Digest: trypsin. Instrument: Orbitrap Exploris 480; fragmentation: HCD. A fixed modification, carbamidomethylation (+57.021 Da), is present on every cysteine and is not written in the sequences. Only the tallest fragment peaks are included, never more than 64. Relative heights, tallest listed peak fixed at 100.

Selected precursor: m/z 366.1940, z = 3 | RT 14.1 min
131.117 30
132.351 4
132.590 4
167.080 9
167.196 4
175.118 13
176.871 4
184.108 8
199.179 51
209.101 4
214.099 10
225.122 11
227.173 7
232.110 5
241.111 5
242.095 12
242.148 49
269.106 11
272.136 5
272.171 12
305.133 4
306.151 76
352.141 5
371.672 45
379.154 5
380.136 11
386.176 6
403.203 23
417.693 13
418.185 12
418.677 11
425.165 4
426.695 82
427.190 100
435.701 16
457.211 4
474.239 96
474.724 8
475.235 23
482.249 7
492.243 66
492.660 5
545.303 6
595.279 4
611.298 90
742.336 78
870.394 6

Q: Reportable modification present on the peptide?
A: Negative.

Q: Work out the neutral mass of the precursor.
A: A neutral mass of 1095.560 Da follows from (m/z − 1.00728) × 3.

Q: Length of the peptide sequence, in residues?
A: The peptide has 9 residues.

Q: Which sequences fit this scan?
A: LLQMHANNR
Confidence: 99%

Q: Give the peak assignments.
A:
- 175.118: y1
- 199.179: a2
- 209.101: internal-HA
- 227.173: b2
- 241.111: internal-MH-CO
- 242.148: internal-LQ
- 269.106: internal-MH
- 272.136: y2-NH3
- 306.151: y5++
- 371.672: y6++
- 386.176: y3-NH3
- 403.203: y3
- 427.190: y7-NH3++
- 435.701: y7++
- 457.211: y4-NH3
- 474.239: y4
- 492.243: y8++
- 611.298: y5
- 742.336: y6
- 870.394: y7

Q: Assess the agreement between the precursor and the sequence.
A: Error -0.5 ppm vs. calculated m/z 366.1942.